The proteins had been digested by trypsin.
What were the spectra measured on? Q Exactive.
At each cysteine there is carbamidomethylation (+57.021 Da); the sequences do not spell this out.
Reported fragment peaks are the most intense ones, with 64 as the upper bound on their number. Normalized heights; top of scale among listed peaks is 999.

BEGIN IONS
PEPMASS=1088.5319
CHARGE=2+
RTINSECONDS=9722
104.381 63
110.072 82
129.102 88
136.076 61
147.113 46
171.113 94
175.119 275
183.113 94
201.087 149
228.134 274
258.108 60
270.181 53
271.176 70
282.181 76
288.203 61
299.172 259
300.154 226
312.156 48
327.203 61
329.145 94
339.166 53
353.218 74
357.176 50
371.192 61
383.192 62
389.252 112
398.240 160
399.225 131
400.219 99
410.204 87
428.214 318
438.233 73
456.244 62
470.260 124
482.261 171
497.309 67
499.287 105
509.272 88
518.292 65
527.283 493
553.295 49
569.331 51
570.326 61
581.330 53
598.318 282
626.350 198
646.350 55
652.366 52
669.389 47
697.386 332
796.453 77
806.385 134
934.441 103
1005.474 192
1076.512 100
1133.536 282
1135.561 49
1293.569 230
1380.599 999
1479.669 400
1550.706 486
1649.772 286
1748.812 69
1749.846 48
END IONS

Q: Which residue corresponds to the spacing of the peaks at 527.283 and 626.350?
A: With a residue mass of 99.068, valine (V) matches the gap of 99.067.

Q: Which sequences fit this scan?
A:
1. GAVAEVVAVSCGAAQCQETLR: 0.99

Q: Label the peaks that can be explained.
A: [(1380.599, "y12"), (527.283, "b6"), (1550.706, "y14"), (1479.669, "y13"), (697.386, "b8"), (428.214, "b5"), (1649.772, "y15"), (1133.536, "y10"), (175.119, "y1"), (228.134, "b3"), (299.172, "b4"), (1293.569, "y11"), (300.154, "internal VAE"), (626.350, "b7"), (1005.474, "y8"), (201.087, "internal AE"), (806.385, "y6"), (399.225, "internal VAEV"), (389.252, "y3"), (499.287, "a6"), (934.441, "y7"), (1076.512, "y9"), (400.219, "a5"), (171.113, "internal AV"), (509.272, "b6-H2O"), (410.204, "b5-H2O"), (796.453, "b9"), (271.176, "y2-NH3"), (518.292, "y4"), (371.192, "internal AVAE"), (288.203, "y2"), (258.108, "internal QE"), (646.350, "y5"), (270.181, "internal VVA"), (669.389, "a8")]

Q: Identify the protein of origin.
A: Electron transfer flavoprotein subunit beta (etfB_4, A0ABR4R9K4), residues 53 to 73; number of other genes with the same peptide: 1.